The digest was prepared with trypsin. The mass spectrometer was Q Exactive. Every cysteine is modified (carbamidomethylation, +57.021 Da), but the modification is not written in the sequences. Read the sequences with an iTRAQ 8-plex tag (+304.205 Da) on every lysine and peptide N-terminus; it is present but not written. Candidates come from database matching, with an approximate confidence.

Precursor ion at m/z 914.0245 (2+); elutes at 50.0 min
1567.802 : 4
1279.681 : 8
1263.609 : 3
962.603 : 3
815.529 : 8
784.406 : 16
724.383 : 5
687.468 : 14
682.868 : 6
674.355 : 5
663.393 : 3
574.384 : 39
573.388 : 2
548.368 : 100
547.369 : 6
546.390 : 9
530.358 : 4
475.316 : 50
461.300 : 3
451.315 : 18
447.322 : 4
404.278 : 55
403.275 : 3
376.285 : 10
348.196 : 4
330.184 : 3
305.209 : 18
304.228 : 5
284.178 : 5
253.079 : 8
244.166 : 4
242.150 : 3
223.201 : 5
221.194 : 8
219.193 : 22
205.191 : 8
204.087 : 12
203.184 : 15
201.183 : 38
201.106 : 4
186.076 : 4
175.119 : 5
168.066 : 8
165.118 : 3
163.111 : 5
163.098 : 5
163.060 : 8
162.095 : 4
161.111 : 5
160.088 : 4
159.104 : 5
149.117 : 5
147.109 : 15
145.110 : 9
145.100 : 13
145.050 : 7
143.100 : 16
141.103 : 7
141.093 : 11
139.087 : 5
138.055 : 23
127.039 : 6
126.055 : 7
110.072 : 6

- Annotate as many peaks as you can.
  y1	451.315
y2	548.368
y3	663.393
b1	404.278
b2	475.316
b3	574.384
b4	687.468
b5	815.529
b6	962.603
b9	1279.681
y2-H2O	530.358
a1	376.285
a2	447.322
a3	546.390
int(IQ)	242.150
whole tag	305.209

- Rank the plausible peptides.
  VAVIQFSDDPK, 99%